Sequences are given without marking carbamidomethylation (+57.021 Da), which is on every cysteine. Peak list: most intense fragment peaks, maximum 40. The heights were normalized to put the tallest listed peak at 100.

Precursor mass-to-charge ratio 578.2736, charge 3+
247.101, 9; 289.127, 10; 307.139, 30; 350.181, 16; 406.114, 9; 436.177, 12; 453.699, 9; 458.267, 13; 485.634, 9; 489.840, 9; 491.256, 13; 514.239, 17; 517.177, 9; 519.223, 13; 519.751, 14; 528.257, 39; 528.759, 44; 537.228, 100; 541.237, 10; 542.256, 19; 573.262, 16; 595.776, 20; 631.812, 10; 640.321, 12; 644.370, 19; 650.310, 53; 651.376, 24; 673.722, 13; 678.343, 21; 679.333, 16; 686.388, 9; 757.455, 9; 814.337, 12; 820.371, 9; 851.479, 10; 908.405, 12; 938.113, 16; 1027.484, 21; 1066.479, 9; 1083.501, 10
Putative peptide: KIGDEYFT[-18.0106]FITECK (35%); alternatively other (65%)
Fragment ions:
247.101, 9 [n/a]; 289.127, 10 [n/a]; 307.139, 30 [y2]; 350.181, 16 [n/a]; 406.114, 9 [n/a]; 436.177, 12 [y3]; 453.699, 9 [n/a]; 458.267, 13 [n/a]; 485.634, 9 [n/a]; 489.840, 9 [n/a]; 491.256, 13 [n/a]; 514.239, 17 [y8++]; 517.177, 9 [n/a]; 519.223, 13 [y4-H2O]; 519.751, 14 [n/a]; 528.257, 39 [n/a]; 528.759, 44 [n/a]; 537.228, 100 [y4]; 541.237, 10 [int. YFT[-18.0106]F]; 542.256, 19 [b9++]; 573.262, 16 [n/a]; 595.776, 20 [y9++]; 631.812, 10 [n/a]; 640.321, 12 [b11-H2O++]; 644.370, 19 [n/a]; 650.310, 53 [y5]; 651.376, 24 [n/a]; 673.722, 13 [n/a]; 678.343, 21 [n/a]; 679.333, 16 [n/a]; 686.388, 9 [n/a]; 757.455, 9 [n/a]; 814.337, 12 [n/a]; 820.371, 9 [n/a]; 851.479, 10 [n/a]; 908.405, 12 [n/a]; 938.113, 16 [n/a]; 1027.484, 21 [y8]; 1066.479, 9 [b9-NH3]; 1083.501, 10 [b9]

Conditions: Recorded for this sample: organism: Macaca fascicularis; material: sperm. The proteins had been digested by trypsin. The data come from timsTOF Pro.